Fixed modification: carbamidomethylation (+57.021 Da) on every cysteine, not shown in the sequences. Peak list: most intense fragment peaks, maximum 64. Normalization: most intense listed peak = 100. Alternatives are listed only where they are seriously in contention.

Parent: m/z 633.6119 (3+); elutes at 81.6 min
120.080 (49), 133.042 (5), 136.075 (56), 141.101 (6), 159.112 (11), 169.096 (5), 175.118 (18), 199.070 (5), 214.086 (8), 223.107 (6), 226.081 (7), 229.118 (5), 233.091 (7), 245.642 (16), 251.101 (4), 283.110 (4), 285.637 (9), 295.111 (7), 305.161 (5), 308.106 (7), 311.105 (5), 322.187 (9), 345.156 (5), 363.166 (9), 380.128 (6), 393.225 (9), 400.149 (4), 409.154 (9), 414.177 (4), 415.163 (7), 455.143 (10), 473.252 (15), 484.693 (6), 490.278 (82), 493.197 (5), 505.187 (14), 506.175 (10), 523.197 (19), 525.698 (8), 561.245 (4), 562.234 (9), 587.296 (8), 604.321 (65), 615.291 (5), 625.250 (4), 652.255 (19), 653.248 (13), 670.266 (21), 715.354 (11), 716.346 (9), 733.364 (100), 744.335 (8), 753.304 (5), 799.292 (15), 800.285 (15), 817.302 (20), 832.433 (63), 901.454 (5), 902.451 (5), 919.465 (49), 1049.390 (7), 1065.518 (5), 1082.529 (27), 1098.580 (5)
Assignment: QSFCFM[Oxidation]YSVENPAFR
Estimated probability: 0.99
Monoisotopic mass: 1897.8127 Da; Precursor error: +0.6 ppm; Cleavages seen: 12 of 14; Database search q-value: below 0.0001; From protein: Tocopherol cyclase (KIW84_050747, A0A9D5ACW0); Species: Pisum sativum; Observed mass: 1897.814 Da; Residues the ladder does not order: Q1-F3
Explained peaks: 120.080 [imm(F)], 133.042 [imm(C(cam))], 136.075 [imm(Y)], 141.101 [internal-PA-CO], 169.096 [internal-PA], 175.118 [y1], 199.070 [b2-NH3], 223.107 [internal-YS-CO], 229.118 [internal-VE], 233.091 [internal-YS-H2O], 245.642 [y4++], 251.101 [internal-YS], 283.110 [internal-M[Oxidation]Y-CO], 295.111 [internal-FM[Oxidation]], 305.161 [y2-NH3], 308.106 [internal-FC], 311.105 [internal-M[Oxidation]Y], 322.187 [y2], 345.156 [b3-H2O], 363.166 [b3], 393.225 [y3], 455.143 [internal-CFM[Oxidation]], 473.252 [y4-NH3], 490.278 [y4], 505.187 [b4-H2O], 506.175 [b4-NH3], 523.197 [b4], 587.296 [y5-NH3], 604.321 [y5], 615.291 [y10++], 652.255 [b5-H2O], 670.266 [b5], 715.354 [y6-H2O], 733.364 [y6], 753.304 [b6-CH4SO], 799.292 [b6-H2O], 817.302 [b6], 832.433 [y7], 901.454 [y8-H2O], 902.451 [y8-H2O iso1], 919.465 [y8], 1049.390 [b8-H2O], 1082.529 [y9]

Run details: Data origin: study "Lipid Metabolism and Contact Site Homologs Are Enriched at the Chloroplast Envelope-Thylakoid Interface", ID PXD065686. The sample was taken from Lathyrus oleraceus. Sample conditions: material: chloroplast membrane fraction; extract: sucrose gradient membrane fraction, in-gel tryptic digest. Enzyme used for proteolysis: trypsin. Mass spectrometer used: Orbitrap Eclipse.